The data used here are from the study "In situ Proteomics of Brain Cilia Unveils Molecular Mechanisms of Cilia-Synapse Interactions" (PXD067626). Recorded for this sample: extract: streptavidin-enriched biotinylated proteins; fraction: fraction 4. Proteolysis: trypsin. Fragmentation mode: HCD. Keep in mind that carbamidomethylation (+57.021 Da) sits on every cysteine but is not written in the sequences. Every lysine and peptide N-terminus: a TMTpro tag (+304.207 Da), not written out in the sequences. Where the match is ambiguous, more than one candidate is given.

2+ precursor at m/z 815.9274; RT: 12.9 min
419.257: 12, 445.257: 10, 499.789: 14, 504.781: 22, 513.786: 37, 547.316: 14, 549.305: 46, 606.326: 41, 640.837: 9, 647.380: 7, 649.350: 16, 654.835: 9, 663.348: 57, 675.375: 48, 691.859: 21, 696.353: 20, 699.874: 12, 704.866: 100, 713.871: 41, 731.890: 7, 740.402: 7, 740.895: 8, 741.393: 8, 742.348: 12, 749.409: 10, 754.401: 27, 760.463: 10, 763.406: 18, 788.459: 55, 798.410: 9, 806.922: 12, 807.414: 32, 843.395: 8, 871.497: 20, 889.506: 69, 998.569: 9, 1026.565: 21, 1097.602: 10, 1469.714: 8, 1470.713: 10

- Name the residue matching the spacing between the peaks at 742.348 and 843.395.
  The gap equals 101.047 and corresponds to threonine (T), which has a residue mass of 101.048.

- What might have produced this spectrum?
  {"NQQITHANNTVS": "99%"}

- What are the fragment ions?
  704.87 = b10-H2O++ | 889.51 = b5 | 663.35 = b9++ | 788.46 = b4 | 675.38 = b3 | 549.31 = b7++ | 713.87 = b10++ | 606.33 = b8++ | 513.79 = b6++ | 807.41 = precursor-NH3++ | 754.40 = b11-H2O++ | 504.78 = b6-H2O++ | 1026.57 = b6 | 871.50 = b5-H2O | 763.41 = b11++ | 547.32 = b2 | 419.26 = b1 | 742.35 = y7 | 806.92 = precursor-H2O++ | 760.46 = a4 | 1097.60 = b7 | 654.84 = b9-NH3++ | 998.57 = a6 | 843.40 = y8 | 647.38 = a3

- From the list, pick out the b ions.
  b1, b2, b3, b4, b5, b6, b7, b8, b9, b10 and b11.

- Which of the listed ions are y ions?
  y7 and y8.

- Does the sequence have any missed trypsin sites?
  It has none.